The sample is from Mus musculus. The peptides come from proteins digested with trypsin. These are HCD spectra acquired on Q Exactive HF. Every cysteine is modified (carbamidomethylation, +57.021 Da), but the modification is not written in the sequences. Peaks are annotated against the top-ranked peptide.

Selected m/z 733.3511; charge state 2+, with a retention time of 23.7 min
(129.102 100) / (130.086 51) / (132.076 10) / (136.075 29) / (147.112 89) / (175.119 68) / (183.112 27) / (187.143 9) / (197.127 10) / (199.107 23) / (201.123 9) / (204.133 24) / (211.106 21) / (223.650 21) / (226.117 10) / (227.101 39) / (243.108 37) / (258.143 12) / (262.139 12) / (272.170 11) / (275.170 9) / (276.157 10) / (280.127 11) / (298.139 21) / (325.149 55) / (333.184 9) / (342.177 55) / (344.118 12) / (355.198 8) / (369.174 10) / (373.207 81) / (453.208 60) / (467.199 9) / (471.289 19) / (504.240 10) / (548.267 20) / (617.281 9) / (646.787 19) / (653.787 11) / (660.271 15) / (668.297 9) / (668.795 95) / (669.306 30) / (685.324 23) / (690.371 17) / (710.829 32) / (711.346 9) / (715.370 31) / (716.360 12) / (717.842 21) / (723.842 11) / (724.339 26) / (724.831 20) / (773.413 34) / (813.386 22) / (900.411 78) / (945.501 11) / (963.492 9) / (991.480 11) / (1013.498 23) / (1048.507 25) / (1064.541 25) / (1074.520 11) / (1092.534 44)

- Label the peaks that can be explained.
  m/z 129.102: y1-H2O
m/z 147.112: y1
m/z 900.411: y9
m/z 453.208: b4
m/z 342.177: internal VNQ
m/z 325.149: b3
m/z 130.086: y1-NH3
m/z 183.112: a2
m/z 685.324: y6
m/z 1013.498: y10
m/z 813.386: y8
m/z 211.106: b2
m/z 548.267: y5
m/z 262.139: y2
m/z 258.143: internal ISG
m/z 668.297: y6-NH3

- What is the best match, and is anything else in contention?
  [Gln->pyro-Glu]-QVNQISGAHNTADK
Chance of being right: 99%
Runners-up: nothing close

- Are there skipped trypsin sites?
  No missed sites.